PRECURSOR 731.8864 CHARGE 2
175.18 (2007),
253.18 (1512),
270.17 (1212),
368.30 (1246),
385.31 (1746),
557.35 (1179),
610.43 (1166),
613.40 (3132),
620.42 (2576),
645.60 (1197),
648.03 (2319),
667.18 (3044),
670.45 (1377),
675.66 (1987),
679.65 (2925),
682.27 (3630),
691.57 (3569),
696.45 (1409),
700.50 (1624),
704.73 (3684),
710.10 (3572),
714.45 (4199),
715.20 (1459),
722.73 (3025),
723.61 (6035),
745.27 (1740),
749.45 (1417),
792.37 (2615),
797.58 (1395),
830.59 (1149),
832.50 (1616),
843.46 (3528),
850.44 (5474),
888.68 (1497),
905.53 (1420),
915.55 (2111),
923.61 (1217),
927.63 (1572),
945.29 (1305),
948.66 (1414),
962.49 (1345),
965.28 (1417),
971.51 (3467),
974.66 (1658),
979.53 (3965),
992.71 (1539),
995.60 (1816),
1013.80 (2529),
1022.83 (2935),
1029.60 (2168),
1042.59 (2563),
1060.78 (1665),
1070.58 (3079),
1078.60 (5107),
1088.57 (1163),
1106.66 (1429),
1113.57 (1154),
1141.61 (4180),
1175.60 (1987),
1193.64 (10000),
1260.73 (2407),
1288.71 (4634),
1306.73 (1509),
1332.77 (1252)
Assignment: LRDVETEQVAFR 99%
PTMs: none | Molecular formula: C63H103N19O21 | Calculated monoisotopic mass: 1461.7576 Da | Precursor mass error: +0.4 ppm | Cleavages seen: 11 of 11 | Neutral mass: 1461.758 Da | Order taken from the database: none
Labelled peaks:
175.18 (2007) (y1),
253.18 (1512) (b2-NH3),
270.17 (1212) (b2),
368.30 (1246) (b3-NH3),
385.31 (1746) (b3),
557.35 (1179) (unknown),
610.43 (1166) (unknown),
613.40 (3132) (b5),
620.42 (2576) (y5),
645.60 (1197) (unknown),
648.03 (2319) (unknown),
667.18 (3044) (unknown),
670.45 (1377) (unknown),
675.66 (1987) (y11^2+),
679.65 (2925) (unknown),
682.27 (3630) (unknown),
691.57 (3569) (unknown),
696.45 (1409) (b6-H2O),
700.50 (1624) (unknown),
704.73 (3684) (unknown),
710.10 (3572) (unknown),
714.45 (4199) (b6),
715.20 (1459) (unknown),
722.73 (3025) (precursor-H2O^2+),
723.61 (6035) (unknown),
745.27 (1740) (unknown),
749.45 (1417) (y6),
792.37 (2615) (unknown),
797.58 (1395) (unknown),
830.59 (1149) (unknown),
832.50 (1616) (y7-H2O),
843.46 (3528) (b7),
850.44 (5474) (y7),
888.68 (1497) (unknown),
905.53 (1420) (unknown),
915.55 (2111) (unknown),
923.61 (1217) (unknown),
927.63 (1572) (unknown),
945.29 (1305) (unknown),
948.66 (1414) (unknown),
962.49 (1345) (y8-NH3),
965.28 (1417) (unknown),
971.51 (3467) (b8),
974.66 (1658) (unknown),
979.53 (3965) (y8),
992.71 (1539) (unknown),
995.60 (1816) (unknown),
1013.80 (2529) (unknown),
1022.83 (2935) (unknown),
1029.60 (2168) (unknown),
1042.59 (2563) (a9),
1060.78 (1665) (unknown),
1070.58 (3079) (b9),
1078.60 (5107) (y9),
1088.57 (1163) (unknown),
1106.66 (1429) (unknown),
1113.57 (1154) (unknown),
1141.61 (4180) (b10),
1175.60 (1987) (y10-H2O),
1193.64 (10000) (y10),
1260.73 (2407) (a11),
1288.71 (4634) (b11),
1306.73 (1509) (unknown),
1332.77 (1252) (unknown)

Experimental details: The digesting enzyme was trypsin. Tandem mass spectra were obtained on Orbitrap Fusion Lumos. Low-resolution MS/MS; allow 0.5 m/z on fragment masses.